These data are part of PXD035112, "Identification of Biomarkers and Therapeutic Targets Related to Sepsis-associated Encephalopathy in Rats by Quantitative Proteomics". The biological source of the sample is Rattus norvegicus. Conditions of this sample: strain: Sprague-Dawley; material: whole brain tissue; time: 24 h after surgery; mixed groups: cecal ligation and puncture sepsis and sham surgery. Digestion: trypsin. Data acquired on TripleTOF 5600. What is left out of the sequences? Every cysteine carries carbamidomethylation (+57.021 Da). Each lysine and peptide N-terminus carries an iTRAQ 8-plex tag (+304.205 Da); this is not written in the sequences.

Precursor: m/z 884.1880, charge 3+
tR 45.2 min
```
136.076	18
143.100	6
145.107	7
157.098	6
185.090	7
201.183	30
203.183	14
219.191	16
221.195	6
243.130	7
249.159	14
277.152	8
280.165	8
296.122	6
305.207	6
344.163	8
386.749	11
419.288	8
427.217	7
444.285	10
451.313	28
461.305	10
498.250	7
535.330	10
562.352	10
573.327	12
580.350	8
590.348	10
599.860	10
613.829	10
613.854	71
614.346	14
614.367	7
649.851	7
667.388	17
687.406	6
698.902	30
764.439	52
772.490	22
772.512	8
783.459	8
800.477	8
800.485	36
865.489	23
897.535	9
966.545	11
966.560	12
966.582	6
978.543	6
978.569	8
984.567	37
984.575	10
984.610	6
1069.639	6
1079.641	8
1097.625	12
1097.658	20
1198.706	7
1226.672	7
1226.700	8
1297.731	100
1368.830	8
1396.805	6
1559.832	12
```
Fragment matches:
451.313 → y1
580.350 → y2
667.388 → y3
764.439 → y4
865.489 → y5
978.569 → y6
461.305 → b1
590.348 → b2
687.406 → b3
800.485 → b4
897.535 → b5
984.575 → b6
1097.658 → b7
1226.700 → b8
613.854 → b8^2
1297.731 → b9
1396.805 → b10
698.902 → b10^2
1559.832 → b11
573.327 → b2-NH3
783.459 → b4-NH3
966.560 → b6-H2O
1079.641 → b7-H2O
562.352 → a2
772.490 → a4
1198.706 → a8
157.098 → int. PS-CO
185.090 → int. PS
243.130 → int. LE
249.159 → int. YL-CO
277.152 → int. YL
427.217 → int. PSLE
498.250 → int. PSLEA
136.076 → immonium Y
305.207 → whole tag
ID: REPLPSLEAVYLITPSEK, confident, 99%
Modified residues: only the fixed ones | Elemental formula: C107[13C]14H200N28[15N]2O35 | Calculated monoisotopic mass: 2649.5203 Da | Mass error: +8.3 ppm | Bond coverage: 17 of 17 | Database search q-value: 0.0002 | Protein match: Syntaxin-binding protein 1 (Stxbp1, P61765) | Species: Rattus norvegicus | Neutral mass: 2649.542 Da | Residues the ladder does not order: none